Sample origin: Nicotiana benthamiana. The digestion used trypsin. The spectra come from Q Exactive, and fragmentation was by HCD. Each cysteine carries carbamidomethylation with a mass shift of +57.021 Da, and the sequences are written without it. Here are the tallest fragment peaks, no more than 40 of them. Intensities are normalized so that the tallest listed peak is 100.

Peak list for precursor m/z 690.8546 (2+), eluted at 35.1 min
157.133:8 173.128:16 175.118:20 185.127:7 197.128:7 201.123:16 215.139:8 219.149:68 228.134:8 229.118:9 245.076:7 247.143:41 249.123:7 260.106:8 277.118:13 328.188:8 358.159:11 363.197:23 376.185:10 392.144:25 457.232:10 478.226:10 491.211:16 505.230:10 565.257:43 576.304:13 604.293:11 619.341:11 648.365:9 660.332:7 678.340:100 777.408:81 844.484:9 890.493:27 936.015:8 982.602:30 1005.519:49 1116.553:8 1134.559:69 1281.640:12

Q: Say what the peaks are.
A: y1 at 175.118 | y3 at 363.197 | y4 at 478.226 | y5 at 565.257 | y6 at 678.340 | y7 at 777.408 | y8 at 890.493 | y9 at 1005.519 | y10 at 1134.559 | y11 at 1281.640 | b2 at 247.143 | b3 at 376.185 | b4 at 491.211 | b5 at 604.293 | y6-H2O at 660.332 | y10-H2O at 1116.553 | a2 at 219.149 | a5 at 576.304 | internal-LS-CO at 173.128 | internal-LS at 201.123 | internal-DL at 229.118 | internal-ED at 245.076 | internal-FE-CO at 249.123 | internal-FE at 277.118 | internal-DLV at 328.188 | internal-EDL at 358.159 | internal-FED at 392.144 | internal-EDLV at 457.232 | internal-FEDL at 505.230

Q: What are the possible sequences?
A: VFEDLVLSDTSR
Certainty: very strong
Other contenders: none

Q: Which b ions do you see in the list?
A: b2, b3, b4 and b5.